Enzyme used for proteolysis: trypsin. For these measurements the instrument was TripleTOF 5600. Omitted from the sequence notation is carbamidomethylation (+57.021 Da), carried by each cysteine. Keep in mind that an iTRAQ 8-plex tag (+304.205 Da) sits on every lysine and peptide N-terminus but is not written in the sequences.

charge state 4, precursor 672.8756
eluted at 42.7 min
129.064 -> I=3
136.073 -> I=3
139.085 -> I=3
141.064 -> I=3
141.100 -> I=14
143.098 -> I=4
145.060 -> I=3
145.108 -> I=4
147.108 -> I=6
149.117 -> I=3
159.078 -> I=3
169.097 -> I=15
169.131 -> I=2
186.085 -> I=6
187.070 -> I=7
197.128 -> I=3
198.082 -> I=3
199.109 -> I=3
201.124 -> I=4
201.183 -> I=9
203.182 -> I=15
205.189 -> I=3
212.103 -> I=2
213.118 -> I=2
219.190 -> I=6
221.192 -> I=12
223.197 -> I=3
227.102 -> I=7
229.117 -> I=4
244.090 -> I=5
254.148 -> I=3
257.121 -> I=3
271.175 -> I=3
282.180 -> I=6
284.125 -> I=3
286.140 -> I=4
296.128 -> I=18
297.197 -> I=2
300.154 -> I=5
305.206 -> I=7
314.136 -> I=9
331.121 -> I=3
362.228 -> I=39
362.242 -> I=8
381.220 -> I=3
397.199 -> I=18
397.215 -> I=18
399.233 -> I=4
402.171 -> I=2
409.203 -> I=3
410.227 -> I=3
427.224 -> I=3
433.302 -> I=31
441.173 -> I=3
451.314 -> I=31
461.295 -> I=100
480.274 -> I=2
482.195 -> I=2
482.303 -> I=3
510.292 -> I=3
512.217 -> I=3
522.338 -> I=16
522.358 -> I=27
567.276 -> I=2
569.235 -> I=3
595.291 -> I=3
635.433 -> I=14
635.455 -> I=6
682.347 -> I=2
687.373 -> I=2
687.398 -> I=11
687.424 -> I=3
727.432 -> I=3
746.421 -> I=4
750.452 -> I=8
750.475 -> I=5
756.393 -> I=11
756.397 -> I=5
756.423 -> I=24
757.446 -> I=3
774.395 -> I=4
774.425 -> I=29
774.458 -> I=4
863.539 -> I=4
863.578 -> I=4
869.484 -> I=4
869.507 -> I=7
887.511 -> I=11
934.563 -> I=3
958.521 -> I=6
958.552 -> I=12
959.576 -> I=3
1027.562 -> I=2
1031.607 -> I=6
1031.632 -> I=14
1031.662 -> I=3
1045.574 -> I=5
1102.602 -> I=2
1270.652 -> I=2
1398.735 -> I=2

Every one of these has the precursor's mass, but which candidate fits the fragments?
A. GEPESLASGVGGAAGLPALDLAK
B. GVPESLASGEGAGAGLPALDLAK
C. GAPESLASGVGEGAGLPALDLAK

B, sequence GVPESLASGEGAGAGLPALDLAK.

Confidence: 99%
Assignments: 129.06 -> internal-GA | 141.10 -> internal-PA-CO | 145.06 -> internal-SG | 169.10 -> internal-PA | 169.13 -> internal-VP-CO | 186.09 -> internal-GAG | 187.07 -> internal-GE | 197.13 -> internal-VP | 227.10 -> internal-PE | 229.12 -> internal-LD | 244.09 -> internal-GEG | 257.12 -> internal-GAGA | 282.18 -> internal-LPA | 300.15 -> internal-ALD | 331.12 -> internal-SGEG | 362.23 -> b1 | 433.30 -> a2 | 451.31 -> y1 | 461.30 -> b2 | 510.29 -> internal-PALDL | 522.36 -> y2 | 635.43 -> y3 | 687.40 -> b4 | 750.48 -> y4 | 756.42 -> b5-H2O | 774.43 -> b5 | 863.54 -> y5 | 869.51 -> b6-H2O | 887.51 -> b6 | 934.56 -> y6 | 958.55 -> b7 | 1027.56 -> b8-H2O | 1031.63 -> y7 | 1045.57 -> b8 | 1102.60 -> b9 | 1270.65 -> b11-H2O | 1398.74 -> b13-H2O